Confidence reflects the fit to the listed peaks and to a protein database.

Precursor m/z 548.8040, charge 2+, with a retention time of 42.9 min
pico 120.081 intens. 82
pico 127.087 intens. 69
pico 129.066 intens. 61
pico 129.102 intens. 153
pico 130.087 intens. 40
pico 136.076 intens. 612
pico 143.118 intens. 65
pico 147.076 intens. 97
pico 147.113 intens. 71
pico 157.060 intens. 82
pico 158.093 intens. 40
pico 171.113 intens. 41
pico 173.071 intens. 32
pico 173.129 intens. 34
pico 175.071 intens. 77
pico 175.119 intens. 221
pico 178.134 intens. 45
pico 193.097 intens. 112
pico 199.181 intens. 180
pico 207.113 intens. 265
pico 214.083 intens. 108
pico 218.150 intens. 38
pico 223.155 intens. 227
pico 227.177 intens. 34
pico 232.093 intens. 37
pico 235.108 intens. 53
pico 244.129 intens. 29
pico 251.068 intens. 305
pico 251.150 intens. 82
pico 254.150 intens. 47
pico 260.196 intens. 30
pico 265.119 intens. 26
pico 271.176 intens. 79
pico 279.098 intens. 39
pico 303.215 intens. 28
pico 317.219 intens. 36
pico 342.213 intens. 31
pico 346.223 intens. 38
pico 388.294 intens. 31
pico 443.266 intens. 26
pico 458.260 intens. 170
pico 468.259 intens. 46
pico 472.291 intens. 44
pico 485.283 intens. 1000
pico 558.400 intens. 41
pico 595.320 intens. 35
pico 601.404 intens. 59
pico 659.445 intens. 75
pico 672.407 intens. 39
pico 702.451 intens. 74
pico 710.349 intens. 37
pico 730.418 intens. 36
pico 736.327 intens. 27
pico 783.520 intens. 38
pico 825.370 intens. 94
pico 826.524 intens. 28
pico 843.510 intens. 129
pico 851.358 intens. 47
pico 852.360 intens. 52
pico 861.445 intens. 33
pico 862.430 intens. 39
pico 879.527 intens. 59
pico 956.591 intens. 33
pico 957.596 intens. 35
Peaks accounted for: 147.113 y1 | 260.196 y2 | 601.404 y5 | 702.451 y6 | 175.071 b2 | 232.093 b3 | 129.102 y1-H2O | 130.087 y1-NH3 | 157.060 b2-H2O | 214.083 b3-H2O | 147.076 a2 | 342.213 internal GIK(carb) | 136.076 imm. Y
Top hit: SSGYTGIK(carb)IK
Match probability: 60%
Close rivals: -

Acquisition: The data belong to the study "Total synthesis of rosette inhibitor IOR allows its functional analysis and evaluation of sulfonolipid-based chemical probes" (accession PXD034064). The study examines the function and protein binding partners of the bacterial sulfonolipid IOR-1A, an inhibitor of rosette formation in the choanoflagellate Salpingoeca rosetta. Synthetic photoaffinity IOR probes were applied to live cells or lysates of S. rosetta and of the bacteria Algoriphagus machipongonensis and Echinicola pacifica. After UV crosslinking, probe-bound proteins were enriched and identified by chemical proteomics. Cleaved with trypsin.